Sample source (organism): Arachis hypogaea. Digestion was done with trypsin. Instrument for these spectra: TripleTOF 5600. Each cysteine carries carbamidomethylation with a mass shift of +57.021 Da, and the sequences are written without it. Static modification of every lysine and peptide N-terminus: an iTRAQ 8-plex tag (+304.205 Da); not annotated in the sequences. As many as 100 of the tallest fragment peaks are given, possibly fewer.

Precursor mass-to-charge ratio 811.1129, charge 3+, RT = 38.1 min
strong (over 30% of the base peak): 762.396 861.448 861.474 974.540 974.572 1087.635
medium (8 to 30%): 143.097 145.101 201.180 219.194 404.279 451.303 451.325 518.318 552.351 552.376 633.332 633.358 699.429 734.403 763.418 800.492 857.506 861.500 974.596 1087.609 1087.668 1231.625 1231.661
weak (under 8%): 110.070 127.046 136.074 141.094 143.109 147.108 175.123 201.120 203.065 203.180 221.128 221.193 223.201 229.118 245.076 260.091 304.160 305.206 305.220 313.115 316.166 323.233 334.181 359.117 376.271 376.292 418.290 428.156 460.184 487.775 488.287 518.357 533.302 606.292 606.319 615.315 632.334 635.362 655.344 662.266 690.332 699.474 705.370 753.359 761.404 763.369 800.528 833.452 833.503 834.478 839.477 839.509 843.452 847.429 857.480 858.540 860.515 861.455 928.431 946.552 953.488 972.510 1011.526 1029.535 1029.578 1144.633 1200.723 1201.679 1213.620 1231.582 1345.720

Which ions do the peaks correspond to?
451.325: y1 +K; 552.376: y2 +T; 699.429: y3 +F; 800.492: y4 +T; 857.506: y5 +G; 1029.535: y7 +GN(deam); 1231.625: y9 +SD; 404.279: b1 +V; 518.318: b2 +N; 633.358: b3 +D; 762.396: b4 +E; 861.455: b5 +V; 974.540: b6 +L; 1087.635: b7 +L; 1200.723: b8 +L; 839.477: y5-H2O; 1011.526: y7-H2O; 1213.620: y9-H2O; 843.452: b5-H2O; 376.292: a1; 734.403: a4; 946.552: a6; 260.091: internal SDG

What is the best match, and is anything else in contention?
VNDEVLLLSDGN(deam)GTFTK (85%); else none of these (15%)

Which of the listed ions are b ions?
b1, b2, b3, b4, b5, b6, b7 and b8.

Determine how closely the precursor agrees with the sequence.
m/z (calc) = 811.1107; error = +2.7 ppm.

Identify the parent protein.
Glutaredoxin-dependent peroxiredoxin (Ahy_B03g062420, A0A444ZU75), residues 161 to 177 (shared; other genes: 2).